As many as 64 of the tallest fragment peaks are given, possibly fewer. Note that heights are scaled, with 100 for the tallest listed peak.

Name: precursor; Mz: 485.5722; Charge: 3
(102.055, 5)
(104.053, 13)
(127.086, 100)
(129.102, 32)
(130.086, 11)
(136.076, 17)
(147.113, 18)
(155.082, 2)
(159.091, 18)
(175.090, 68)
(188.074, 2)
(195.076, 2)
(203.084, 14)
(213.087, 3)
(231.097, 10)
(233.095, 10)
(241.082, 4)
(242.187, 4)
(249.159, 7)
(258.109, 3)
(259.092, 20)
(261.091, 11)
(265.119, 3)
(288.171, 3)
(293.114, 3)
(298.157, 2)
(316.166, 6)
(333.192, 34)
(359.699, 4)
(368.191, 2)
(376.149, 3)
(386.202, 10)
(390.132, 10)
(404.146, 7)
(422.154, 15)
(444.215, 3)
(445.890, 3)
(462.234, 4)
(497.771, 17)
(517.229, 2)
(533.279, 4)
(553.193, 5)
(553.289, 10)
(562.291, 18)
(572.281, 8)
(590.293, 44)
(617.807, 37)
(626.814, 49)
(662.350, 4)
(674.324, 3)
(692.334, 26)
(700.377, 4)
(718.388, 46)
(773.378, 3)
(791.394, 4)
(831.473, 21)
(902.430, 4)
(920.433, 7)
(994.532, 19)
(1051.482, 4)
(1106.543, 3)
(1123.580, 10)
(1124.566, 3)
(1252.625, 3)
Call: AMEEYIKGAEWK (prob. 0.99)
Modified residues: none | Molecular formula: C66H99N15O20S | Theoretical neutral mass: 1453.6912 Da | Precursor error: +2.5 ppm | From protein: Uncharacterized protein (Amuc_1656, B2UM31)
Explained peaks: 102.055 = imm(E); 104.053 = imm(M); 129.102 = y1-H2O; 130.086 = y1-NH3; 136.076 = imm(Y); 147.113 = y1; 159.091 = imm(W); 175.090 = a2; 203.084 = b2; 231.097 = internal-EE-CO; 233.095 = internal-ME-CO; 241.082 = internal-EE-H2O; 242.187 = internal-IK; 258.109 = internal-GAE; 259.092 = internal-EE; 261.091 = internal-ME; 265.119 = internal-EY-CO; 293.114 = internal-EY; 316.166 = y2-NH3; 333.192 = y2; 359.699 = y6++; 386.202 = internal-KGAE; 390.132 = internal-MEE; 404.146 = internal-EEY-H2O; 422.154 = internal-EEY; 462.234 = y3; 497.771 = y8++; 553.193 = internal-MEEY; 553.289 = y9-H2O++; 562.291 = y9++; 572.281 = y5-H2O; 590.293 = y5; 617.807 = y10-H2O++; 626.814 = y10++; 692.334 = y11++; 700.377 = y6-H2O; 718.388 = y6; 831.473 = y7; 994.532 = y8; 1106.543 = y9-NH3; 1123.580 = y9; 1252.625 = y10

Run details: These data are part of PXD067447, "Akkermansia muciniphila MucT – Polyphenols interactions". Sample from Akkermansia muciniphila ATCC BAA-835. Recorded for this sample: strain: MucT (ATCC BAA-835); material: cells; medium: basal medium; treatment: vehicle control; time: 21 h. The enzyme used for digestion was trypsin. Run on Orbitrap Exploris 480, fragmented with HCD.